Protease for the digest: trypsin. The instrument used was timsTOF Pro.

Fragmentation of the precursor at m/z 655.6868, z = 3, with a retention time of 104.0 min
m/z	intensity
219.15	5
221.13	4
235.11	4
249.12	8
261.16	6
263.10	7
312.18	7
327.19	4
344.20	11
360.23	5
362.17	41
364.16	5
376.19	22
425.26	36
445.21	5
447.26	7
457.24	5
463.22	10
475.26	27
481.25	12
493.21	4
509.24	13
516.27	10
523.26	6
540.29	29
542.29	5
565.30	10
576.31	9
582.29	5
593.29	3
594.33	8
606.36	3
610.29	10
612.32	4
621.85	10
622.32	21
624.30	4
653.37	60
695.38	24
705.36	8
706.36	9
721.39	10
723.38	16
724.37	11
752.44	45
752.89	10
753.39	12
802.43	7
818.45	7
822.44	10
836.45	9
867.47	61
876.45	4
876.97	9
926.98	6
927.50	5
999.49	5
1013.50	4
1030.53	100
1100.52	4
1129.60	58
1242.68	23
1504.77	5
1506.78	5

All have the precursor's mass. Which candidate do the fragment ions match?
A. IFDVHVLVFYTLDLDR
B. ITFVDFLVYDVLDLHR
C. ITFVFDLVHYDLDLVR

ITFVDFLVYDVLDLHR, listed as B. Matched b and y ions stand at 4 for A, 19 for B and 10 for C.

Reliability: almost certain
Assignments:
int. TF-CO: 221.13
int. DF-CO: 235.11
int. TF: 249.12
int. FL: 261.16
int. DF: 263.10
y2: 312.18
y5++: 327.19
b3-H2O: 344.20
int. FVD: 362.17
int. DFL: 376.19
y3: 425.26
int. TFVD: 463.22
int. VDFL: 475.26
int. FVDF: 509.24
y4-NH3: 523.26
y4: 540.29
y9++: 565.30
b5: 576.31
y10++: 621.85
y5: 653.37
y11++: 695.38
b6-H2O: 705.36
b6: 723.38
y6: 752.44
y12++: 752.89
y12++ isotope: 753.39
y13++: 802.43
b7-H2O: 818.45
b7: 836.45
y7: 867.47
y8-NH3: 1013.50
y8: 1030.53
y9: 1129.60
y10: 1242.68
y12: 1504.77